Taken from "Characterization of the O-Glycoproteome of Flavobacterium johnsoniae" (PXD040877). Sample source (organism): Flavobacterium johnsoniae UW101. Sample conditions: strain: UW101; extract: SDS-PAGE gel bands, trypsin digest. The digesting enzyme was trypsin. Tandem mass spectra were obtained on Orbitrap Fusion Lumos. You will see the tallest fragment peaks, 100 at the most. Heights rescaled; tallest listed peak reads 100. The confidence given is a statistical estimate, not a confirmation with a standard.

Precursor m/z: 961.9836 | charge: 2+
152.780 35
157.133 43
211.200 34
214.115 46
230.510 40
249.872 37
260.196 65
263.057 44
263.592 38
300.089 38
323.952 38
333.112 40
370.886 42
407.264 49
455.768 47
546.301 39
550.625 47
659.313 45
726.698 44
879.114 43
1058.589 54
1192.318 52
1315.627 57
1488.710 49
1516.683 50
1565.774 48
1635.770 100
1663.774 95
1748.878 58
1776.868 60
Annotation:
y2 +LK: 260.196
y3 +F: 407.264
b6: 659.313
b11: 1315.627
b13 +NS: 1516.683
b14 +F: 1663.774
b15 +L: 1776.868
a2: 157.133
a13: 1488.710
a14: 1635.770
Leading candidate: ALC[Propionamide]SNVIREEENSFLK
Reliability: doubtful, 35%
Precursor neutral mass: 1921.953 Da